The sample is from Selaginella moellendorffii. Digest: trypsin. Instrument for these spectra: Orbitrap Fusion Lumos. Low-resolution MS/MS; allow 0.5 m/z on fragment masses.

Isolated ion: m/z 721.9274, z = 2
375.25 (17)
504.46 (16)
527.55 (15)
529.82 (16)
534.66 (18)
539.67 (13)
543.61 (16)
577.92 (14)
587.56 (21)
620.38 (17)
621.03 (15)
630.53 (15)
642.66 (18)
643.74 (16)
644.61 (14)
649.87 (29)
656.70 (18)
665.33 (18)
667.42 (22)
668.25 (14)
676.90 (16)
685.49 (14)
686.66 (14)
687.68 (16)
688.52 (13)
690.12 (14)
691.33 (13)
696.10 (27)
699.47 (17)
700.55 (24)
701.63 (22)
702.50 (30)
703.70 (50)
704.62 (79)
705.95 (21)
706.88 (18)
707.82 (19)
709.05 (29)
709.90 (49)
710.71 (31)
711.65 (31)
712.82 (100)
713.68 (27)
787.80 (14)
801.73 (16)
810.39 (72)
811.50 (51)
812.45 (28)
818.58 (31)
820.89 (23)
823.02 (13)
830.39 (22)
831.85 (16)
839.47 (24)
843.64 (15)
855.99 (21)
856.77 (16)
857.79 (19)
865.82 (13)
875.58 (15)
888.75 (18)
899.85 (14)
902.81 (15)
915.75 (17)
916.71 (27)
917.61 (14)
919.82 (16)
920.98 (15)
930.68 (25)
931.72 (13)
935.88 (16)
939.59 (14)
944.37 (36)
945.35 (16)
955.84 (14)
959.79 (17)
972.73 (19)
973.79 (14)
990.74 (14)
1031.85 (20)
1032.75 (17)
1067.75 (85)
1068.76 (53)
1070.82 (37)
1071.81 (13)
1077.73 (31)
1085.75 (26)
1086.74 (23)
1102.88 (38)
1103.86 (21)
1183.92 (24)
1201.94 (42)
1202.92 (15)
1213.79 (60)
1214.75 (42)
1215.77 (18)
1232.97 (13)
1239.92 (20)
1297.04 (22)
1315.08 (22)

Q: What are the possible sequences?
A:
- KLVADESIVDIIK (prob. 99%)

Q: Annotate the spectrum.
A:
b5: 527.55
y5: 587.56
b6: 656.70
y6: 700.55
parent-H2O(2+): 712.82
y7: 787.80
y8: 916.71
y8 iso1: 917.61
b9: 955.84
y9: 1031.85
b10: 1070.82
b10 iso1: 1071.81
y10: 1102.88
y10 iso1: 1103.86
b11: 1183.92
y11: 1201.94
y11 iso1: 1202.92
b12: 1297.04
y12: 1315.08

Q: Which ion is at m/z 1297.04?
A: m/z 1297.04 corresponds to b12, i.e. the first 12 residues (KLVADESIVDII), charge 1+.